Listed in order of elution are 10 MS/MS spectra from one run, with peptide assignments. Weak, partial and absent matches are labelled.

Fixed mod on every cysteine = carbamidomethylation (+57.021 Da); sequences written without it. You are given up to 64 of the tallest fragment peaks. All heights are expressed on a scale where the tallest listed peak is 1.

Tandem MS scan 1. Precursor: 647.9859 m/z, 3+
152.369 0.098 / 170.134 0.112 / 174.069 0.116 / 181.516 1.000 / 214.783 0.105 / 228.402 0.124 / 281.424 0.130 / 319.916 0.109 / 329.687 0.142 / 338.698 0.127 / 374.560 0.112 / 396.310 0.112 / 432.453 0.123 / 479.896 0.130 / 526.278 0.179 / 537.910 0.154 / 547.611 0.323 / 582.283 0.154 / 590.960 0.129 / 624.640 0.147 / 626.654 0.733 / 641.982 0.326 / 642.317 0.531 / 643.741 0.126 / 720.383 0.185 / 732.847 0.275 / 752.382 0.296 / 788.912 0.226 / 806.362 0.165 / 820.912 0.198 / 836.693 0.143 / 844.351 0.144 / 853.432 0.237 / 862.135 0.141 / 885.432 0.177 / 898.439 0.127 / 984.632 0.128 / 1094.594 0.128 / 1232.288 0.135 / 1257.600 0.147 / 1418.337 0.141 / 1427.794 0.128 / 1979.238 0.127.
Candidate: ATEHDVANRLNENM[Oxidation]LAK
Confidence in the match: fairly high
Mods: oxidation on M14 | Calculated monoisotopic mass: 1940.9374 Da | Matched intensity: 43% | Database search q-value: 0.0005 | Residues whose order the peaks leave open: A1-T2, D5-N13, L15-K17
Peak identities: 626.654 = prec-CH4SO+++, 642.317 = prec-NH3+++, 641.982 = prec-H2O+++, 547.611 = y14+++, 752.382 = y13++, 732.847 = b13++, 853.432 = y15-CH4SO++, 788.912 = y14-CH4SO++, 820.912 = y14++, 720.383 = y13-CH4SO++, 885.432 = y15++, 806.362 = b14++

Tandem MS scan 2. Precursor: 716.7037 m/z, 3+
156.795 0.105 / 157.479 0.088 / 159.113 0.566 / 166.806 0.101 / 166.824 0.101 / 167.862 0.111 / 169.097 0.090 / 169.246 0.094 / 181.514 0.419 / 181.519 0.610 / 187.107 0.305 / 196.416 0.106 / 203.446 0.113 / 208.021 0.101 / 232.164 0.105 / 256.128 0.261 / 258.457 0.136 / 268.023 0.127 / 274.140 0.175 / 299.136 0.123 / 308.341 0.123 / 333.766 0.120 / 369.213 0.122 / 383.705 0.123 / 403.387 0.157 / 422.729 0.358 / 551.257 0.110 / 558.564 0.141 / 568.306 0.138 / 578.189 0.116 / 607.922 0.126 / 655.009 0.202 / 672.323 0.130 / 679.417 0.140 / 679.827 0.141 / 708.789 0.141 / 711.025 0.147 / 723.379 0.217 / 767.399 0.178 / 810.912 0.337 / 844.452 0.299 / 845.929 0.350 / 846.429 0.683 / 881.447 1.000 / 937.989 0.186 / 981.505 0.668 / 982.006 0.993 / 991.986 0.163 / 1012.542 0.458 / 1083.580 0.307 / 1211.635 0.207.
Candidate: SVSLAASSPHQAPAPGVVSTER
Confidence in the match: fairly high
Mods: none | Calculated monoisotopic mass: 2147.0971 Da | Matched intensity: 60% | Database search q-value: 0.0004 | Residues whose order the peaks leave open: S1-V2, A6-S8, P9-H10, P13-A14, P15-R22
Peak identities: 881.447 = y18++, 982.006 = y20++ isotope, 846.429 = y17++ isotope, 981.505 = y20++, 159.113 = a2+, 1012.542 = y10+, 422.729 = y8++, 845.929 = y17++, 1083.580 = y11+, 187.107 = b2+, 844.452 = y8+, 256.128 = b3-H2O+, 723.379 = y14++, 1211.635 = y12+, 937.989 = y19++, 274.140 = b3+, 711.025 = prec-NH3+++, 369.213 = b4-H2O+, 169.097 = b2-H2O+

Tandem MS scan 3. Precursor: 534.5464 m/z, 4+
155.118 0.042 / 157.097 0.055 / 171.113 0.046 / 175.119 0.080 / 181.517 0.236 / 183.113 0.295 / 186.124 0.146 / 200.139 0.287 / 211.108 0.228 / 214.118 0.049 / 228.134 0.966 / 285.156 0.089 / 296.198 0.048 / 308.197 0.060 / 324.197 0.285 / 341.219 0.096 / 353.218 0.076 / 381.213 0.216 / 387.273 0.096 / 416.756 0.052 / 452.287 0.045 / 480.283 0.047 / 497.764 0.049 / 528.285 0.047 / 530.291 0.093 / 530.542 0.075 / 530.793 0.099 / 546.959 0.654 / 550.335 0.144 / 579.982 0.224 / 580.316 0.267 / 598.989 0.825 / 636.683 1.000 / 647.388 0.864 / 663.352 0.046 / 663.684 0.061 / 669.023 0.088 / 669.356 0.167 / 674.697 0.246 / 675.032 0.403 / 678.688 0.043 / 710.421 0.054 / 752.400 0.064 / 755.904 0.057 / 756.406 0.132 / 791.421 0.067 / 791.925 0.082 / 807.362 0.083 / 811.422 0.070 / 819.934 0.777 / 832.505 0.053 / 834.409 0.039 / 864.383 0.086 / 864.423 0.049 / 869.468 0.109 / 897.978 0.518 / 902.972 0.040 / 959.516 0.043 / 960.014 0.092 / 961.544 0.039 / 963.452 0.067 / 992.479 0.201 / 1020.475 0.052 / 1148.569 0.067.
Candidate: LNLGVGAYRTEEGKPYVLR
Confidence in the match: high
Mods: none | Calculated monoisotopic mass: 2134.1535 Da | Matched intensity: 80% | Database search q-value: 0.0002 | Residues whose order the peaks leave open: Y8-E11, G13-K14, V17-L18
Peak identities: 636.683 = y17+++, 228.134 = b2+, 647.388 = y5+, 598.989 = y16+++, 819.934 = y14++, 546.959 = y14+++, 897.978 = y16++, 675.032 = y18+++ isotope, 200.139 = a2+, 324.197 = y5++, 580.316 = y15+++ isotope, 674.697 = y18+++, 211.108 = b2-NH3+, 579.982 = y15+++, 381.213 = b4-NH3+, 186.124 = int GK, 550.335 = y4+, 869.468 = y15++, 530.793 = prec-NH3++++ 2nd isotope, 341.219 = b3+, 387.273 = y3+, 530.291 = prec-NH3++++, 285.156 = int NLG, 791.925 = y13++ isotope, 175.119 = y1+, 530.542 = prec-NH3++++ isotope, 811.422 = y14-NH3++, 791.421 = y13++, 755.904 = y12++, 157.097 = int GV, 832.505 = y7+, 416.756 = y7++, 214.118 = int GVG, 480.283 = b5-NH3+, 171.113 = int LG, 961.544 = y8+

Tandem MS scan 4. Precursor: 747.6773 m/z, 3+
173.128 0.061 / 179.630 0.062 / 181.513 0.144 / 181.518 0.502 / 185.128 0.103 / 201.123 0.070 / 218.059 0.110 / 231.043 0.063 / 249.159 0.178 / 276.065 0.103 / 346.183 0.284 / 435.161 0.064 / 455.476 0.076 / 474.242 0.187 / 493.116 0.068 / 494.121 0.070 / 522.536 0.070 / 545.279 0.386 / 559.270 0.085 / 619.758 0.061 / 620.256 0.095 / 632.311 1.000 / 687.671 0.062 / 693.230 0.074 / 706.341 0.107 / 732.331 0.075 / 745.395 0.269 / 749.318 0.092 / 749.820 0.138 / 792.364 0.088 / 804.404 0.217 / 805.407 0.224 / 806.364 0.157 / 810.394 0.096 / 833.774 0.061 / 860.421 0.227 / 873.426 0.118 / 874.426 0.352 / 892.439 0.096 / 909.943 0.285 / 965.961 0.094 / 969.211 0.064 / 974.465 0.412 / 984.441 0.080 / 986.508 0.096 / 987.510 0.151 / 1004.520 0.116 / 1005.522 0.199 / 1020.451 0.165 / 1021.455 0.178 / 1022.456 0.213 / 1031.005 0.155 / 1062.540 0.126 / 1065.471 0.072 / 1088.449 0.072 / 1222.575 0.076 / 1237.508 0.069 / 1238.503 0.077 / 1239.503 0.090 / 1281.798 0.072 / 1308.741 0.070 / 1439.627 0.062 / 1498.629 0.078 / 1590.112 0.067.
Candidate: IYSGHFVSIGCCDISAQGNR
Confidence in the match: fairly high
Mods: only the fixed ones | Calculated monoisotopic mass: 2240.0103 Da | Matched intensity: 44% | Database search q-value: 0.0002 | Residues whose order the peaks leave open: I1-V7, S8-I9, G10-C11, G18-R20
Peak identities: 632.311 = y6+, 545.279 = y5+, 346.183 = y3+, 745.395 = y7+, 860.421 = y8+, 805.407 = b7+ isotope, 804.404 = b7+, 1022.456 = y9+ 2nd isotope, 474.242 = y4+, 1021.455 = y9+ isotope, 249.159 = a2+, 1020.451 = y9+, 873.426 = b8-H2O+, 1004.520 = b9+, 986.508 = b9-H2O+, 1239.503 = y11+ 2nd isotope, 1238.503 = y11+ isotope, 1237.508 = y11+, 493.116 = int GCCD

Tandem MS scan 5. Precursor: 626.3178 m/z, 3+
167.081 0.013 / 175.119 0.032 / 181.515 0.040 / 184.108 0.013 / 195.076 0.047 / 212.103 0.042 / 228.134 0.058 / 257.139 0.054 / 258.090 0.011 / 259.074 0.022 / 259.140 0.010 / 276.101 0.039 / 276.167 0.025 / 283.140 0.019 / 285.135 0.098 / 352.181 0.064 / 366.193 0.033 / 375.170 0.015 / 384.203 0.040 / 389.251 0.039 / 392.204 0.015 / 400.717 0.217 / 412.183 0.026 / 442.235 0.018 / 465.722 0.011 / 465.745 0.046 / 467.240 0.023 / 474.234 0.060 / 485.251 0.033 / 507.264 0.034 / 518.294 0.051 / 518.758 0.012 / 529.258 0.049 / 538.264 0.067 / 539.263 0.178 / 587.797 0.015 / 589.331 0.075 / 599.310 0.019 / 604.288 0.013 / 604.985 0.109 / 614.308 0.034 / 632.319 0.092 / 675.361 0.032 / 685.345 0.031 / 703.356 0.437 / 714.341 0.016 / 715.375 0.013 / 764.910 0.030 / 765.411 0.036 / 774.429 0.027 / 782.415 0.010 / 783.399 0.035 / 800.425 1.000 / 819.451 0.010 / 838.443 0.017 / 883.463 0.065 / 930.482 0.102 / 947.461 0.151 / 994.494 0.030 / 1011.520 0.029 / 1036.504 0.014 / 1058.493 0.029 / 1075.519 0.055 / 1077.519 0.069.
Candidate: HFVTFAVQM[Oxidation]PNAEITR
Confidence in the match: high
Mods: oxidation on M9 | Calculated monoisotopic mass: 1875.9302 Da | Matched intensity: 90% | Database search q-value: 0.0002 | Residues whose order the peaks leave open: H1-F2, P10-N11
Peak identities: 800.425 = y7+, 703.356 = b6+, 400.717 = y7++, 539.263 = b9++, 947.461 = y8+, 604.985 = prec-CH4SO+++, 930.482 = b8+, 285.135 = b2+, 632.319 = b5+, 589.331 = y5+, 1077.519 = b9+, 538.264 = y9++, 883.463 = y8-CH4SO+, 352.181 = b6++, 474.234 = y8++, 228.134 = int VQ, 1075.519 = y9+, 257.139 = a2+, 518.294 = y4+, 529.258 = y9-H2O++, 465.745 = b8++, 212.103 = int PN, 384.203 = b3+, 276.101 = int QM[Oxidation], 389.251 = y3+, 783.399 = y7-NH3+, 614.308 = b5-H2O+, 485.251 = b4+, 366.193 = b3-H2O+, 175.119 = y1+, 675.361 = a6+, 685.345 = b6-H2O+, 1058.493 = y9-NH3+, 1011.520 = y9-CH4SO+, 412.183 = int PNAE, 276.167 = y2+, 467.240 = b4-H2O+, 283.140 = int PNA, 442.235 = y8-CH4SO++, 375.170 = int VQM[Oxidation], 392.204 = y7-NH3++, 184.108 = int PN-CO, 465.722 = y8-NH3++, 782.415 = y7-H2O+, 259.140 = y2-NH3+

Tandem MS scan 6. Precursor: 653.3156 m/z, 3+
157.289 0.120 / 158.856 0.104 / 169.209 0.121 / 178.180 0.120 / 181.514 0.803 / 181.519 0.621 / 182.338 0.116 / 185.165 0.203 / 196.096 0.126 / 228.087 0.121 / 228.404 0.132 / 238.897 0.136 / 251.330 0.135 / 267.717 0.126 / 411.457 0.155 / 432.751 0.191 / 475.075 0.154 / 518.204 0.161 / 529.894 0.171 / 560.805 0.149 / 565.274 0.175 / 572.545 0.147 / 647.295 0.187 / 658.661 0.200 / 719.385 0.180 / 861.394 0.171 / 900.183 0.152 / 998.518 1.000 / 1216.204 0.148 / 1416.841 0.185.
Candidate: TACANSNLQPTEYFITK
Confidence in the match: low
Peak identities: 998.518 = y8+, 518.204 = b5+

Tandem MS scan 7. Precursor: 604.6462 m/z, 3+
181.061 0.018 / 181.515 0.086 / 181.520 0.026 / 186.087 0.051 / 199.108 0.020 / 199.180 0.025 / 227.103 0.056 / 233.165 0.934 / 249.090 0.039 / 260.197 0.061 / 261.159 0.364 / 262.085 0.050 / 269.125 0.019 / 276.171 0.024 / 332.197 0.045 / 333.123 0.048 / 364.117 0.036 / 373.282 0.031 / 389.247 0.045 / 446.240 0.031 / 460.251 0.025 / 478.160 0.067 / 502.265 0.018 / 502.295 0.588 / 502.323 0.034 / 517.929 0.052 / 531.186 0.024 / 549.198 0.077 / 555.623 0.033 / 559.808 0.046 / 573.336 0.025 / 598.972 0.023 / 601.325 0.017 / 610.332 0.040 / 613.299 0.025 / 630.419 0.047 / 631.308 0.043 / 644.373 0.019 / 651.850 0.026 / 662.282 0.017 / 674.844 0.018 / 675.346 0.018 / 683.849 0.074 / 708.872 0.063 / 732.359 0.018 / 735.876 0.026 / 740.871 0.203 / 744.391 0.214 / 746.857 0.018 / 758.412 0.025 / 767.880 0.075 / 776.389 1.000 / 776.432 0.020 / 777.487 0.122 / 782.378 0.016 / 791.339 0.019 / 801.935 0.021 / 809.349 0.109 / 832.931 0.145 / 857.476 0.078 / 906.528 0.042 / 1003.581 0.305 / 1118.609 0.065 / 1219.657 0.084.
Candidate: FLANM[Oxidation]TDPEFKELLK
Confidence in the match: high
Mods: oxidation on M5 | Calculated monoisotopic mass: 1810.9175 Da | Matched intensity: 89% | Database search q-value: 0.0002 | Residues whose order the peaks leave open: L14-K15
Peak identities: 776.389 = y13++, 233.165 = a2+, 502.295 = y8++, 261.159 = b2+, 1003.581 = y8+, 744.391 = y13-CH4SO++, 740.871 = y12++, 832.931 = y14++, 777.487 = y6+, 809.349 = b7+, 1219.657 = y10+, 683.849 = y11++, 478.160 = int NM[Oxidation]TD, 1118.609 = y9+, 708.872 = y12-CH4SO++, 260.197 = y2+, 227.103 = int PE, 517.929 = y13+++, 186.087 = int AN, 262.085 = int NM[Oxidation], 333.123 = int ANM[Oxidation], 630.419 = y5+, 559.808 = y9++, 389.247 = y6++, 332.197 = b3+, 631.308 = int PEFKE, 906.528 = y7+, 610.332 = y10++, 249.090 = int M[Oxidation]T, 364.117 = int M[Oxidation]TD, 502.323 = y4+, 555.623 = y14+++, 373.282 = y3+, 446.240 = b4+, 651.850 = y11-CH4SO++, 276.171 = int FK, 598.972 = prec-NH3+++, 199.108 = int PE-CO, 791.339 = b7-H2O+, 732.359 = y12-NH3++, 675.346 = y11-H2O++ isotope, 674.844 = y11-H2O++, 502.265 = int PEFK, 601.325 = y10-H2O++
Probable co-eluting peptide: IIDGSDLDEVNALAVDR/3 at m/z 605.64, with 460.251 = y4+, 573.336 = y5+, 644.373 = y6+, 758.412 = y7+

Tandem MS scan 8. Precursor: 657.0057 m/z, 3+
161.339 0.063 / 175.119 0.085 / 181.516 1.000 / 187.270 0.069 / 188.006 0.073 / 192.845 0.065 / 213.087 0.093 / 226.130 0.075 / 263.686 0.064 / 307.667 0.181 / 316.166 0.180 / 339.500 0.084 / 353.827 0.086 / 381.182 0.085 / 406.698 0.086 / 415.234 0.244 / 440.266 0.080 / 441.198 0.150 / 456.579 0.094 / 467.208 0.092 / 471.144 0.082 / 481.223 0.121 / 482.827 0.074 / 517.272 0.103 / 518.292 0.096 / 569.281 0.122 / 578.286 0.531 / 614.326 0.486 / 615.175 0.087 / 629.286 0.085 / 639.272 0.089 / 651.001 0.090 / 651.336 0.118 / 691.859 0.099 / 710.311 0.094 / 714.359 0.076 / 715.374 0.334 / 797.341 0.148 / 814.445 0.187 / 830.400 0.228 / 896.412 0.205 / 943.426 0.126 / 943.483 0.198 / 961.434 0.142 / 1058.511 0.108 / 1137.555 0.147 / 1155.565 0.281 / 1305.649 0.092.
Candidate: ITGQPFAVPDLDTPINDR
Confidence in the match: fairly high
Mods: none | Calculated monoisotopic mass: 1967.9953 Da | Matched intensity: 53% | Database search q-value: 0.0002 | Residues whose order the peaks leave open: I1-A7, D12-T13, I15-D17
Peak identities: 578.286 = y10++, 614.326 = y5+, 715.374 = b7+, 1155.565 = y10+, 415.234 = int PFAV, 830.400 = y7+, 943.483 = y8+, 814.445 = b8+, 307.667 = y5++, 316.166 = int PFA, 441.198 = int PDLD, 1137.555 = y10-H2O+, 569.281 = y10-H2O++, 651.336 = prec-NH3+++, 1058.511 = y9+, 517.272 = y4+, 213.087 = int PD, 651.001 = prec-H2O+++, 406.698 = y7-H2O++, 175.119 = y1+

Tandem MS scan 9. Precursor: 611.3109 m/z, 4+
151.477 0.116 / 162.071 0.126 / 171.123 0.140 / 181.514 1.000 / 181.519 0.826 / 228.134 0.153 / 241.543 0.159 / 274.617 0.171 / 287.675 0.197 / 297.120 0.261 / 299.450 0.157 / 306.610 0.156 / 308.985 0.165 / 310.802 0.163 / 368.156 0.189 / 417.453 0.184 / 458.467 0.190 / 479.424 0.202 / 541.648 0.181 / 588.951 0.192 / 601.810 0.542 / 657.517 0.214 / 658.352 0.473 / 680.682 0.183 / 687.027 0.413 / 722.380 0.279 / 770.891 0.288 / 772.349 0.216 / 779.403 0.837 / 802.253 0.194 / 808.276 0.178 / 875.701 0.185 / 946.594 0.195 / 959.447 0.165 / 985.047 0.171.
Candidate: ENAALDSALNQLEAELADKRDR
Confidence in the match: fairly high
Mods: none | Calculated monoisotopic mass: 2441.2146 Da | Matched intensity: 35% | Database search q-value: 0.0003 | Residues whose order the peaks leave open: E1-A8, E13-D18, K19-R22
Peak identities: 779.403 = y13++, 601.810 = y10++, 658.352 = y11++, 770.891 = y13-NH3++, 722.380 = y12++, 297.120 = b3-H2O+, 772.349 = b8+, 287.675 = y4++, 368.156 = b4-H2O+

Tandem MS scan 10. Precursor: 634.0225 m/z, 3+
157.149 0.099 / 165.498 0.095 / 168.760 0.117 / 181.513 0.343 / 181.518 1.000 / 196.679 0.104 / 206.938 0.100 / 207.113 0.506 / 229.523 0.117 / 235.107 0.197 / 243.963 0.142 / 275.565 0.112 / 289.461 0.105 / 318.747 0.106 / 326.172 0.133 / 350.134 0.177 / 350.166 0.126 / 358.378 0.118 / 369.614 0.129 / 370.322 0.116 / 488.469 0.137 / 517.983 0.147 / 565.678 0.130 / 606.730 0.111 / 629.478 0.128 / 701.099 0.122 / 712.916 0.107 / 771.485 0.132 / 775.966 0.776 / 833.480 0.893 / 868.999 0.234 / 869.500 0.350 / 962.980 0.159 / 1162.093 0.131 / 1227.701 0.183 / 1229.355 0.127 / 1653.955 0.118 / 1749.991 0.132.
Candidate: YADPLLDLLDKQQLVR
Confidence in the match: fairly high
Mods: none | Calculated monoisotopic mass: 1899.0466 Da | Matched intensity: 44% | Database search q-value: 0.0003 | Residues whose order the peaks leave open: P4-L6, D7-D10, K11-R16
Peak identities: 833.480 = y14++, 775.966 = y13++, 207.113 = a2+, 869.500 = y15++ isotope, 868.999 = y15++, 235.107 = b2+, 1227.701 = y10+, 350.134 = b3+, 326.172 = int DPL, 771.485 = y6+

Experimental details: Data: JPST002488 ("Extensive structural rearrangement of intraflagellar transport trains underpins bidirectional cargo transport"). Material from Chlamydomonas reinhardtii was analysed. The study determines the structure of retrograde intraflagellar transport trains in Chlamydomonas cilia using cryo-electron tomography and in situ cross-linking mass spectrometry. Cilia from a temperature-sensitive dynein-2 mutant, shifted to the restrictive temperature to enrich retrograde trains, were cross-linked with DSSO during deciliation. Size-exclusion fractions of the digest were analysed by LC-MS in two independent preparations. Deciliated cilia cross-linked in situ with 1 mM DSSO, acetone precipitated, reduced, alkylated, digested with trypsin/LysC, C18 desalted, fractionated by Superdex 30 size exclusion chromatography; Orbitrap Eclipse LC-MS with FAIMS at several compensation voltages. Recorded for this sample: strain: CC-4422 (dhc1b-3, mt+); genotype: dhc1b-3 temperature-sensitive dynein-2 heavy chain mutant; material: cilia; treatment: 34 °C for 10 hours, in situ DSSO cross-linking; medium: Tris-acetate-phosphate (TAP); extract: DSSO cross-linked peptides, size exclusion chromatography fraction; fraction: SEC C4. Cleavage enzyme: trypsin. Source instrument: Orbitrap Eclipse.